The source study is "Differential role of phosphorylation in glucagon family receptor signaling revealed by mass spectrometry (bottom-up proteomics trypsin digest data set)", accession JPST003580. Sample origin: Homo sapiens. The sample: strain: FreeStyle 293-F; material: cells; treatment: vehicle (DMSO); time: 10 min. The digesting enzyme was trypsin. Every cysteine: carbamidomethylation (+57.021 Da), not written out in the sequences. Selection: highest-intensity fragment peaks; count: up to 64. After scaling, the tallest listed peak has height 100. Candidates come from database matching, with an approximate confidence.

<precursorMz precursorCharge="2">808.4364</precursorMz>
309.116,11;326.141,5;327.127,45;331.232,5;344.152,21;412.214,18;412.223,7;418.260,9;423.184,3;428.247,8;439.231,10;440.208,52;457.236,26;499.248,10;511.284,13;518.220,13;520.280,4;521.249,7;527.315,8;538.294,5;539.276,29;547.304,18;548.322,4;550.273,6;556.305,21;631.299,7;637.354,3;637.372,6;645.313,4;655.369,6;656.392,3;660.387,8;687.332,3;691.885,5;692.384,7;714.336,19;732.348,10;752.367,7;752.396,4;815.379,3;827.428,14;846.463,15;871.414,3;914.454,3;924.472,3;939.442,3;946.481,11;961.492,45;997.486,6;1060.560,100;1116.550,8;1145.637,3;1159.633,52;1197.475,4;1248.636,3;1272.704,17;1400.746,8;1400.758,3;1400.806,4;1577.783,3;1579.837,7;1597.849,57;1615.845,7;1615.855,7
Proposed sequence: QSQLVVDWLESIAK (0.99)
Modified residues: none; Elemental formula: C73H118N18O23; Calculated monoisotopic mass: 1614.8617 Da; Bond coverage: 10 of 13; Organism: Homo sapiens; Neutral mass: 1614.858 Da
Fragment assignments: 331.232 y3, 418.260 y4, 547.304 y5, 660.387 y6, 846.463 y7, 961.492 y8, 1060.560 y9, 1159.633 y10, 1272.704 y11, 1400.758 y12, 344.152 b3, 457.236 b4, 556.305 b5, 655.369 b6, 691.885 y12-H2O^2, 692.384 y12-NH3^2, 326.141 b3-H2O, 327.127 b3-NH3, 439.231 b4-H2O, 440.208 b4-NH3, 538.294 b5-H2O, 539.276 b5-NH3, 637.372 b6-H2O, 752.396 b7-H2O, 939.442 b8-NH3, 1615.855 p, 428.247 SQLV internal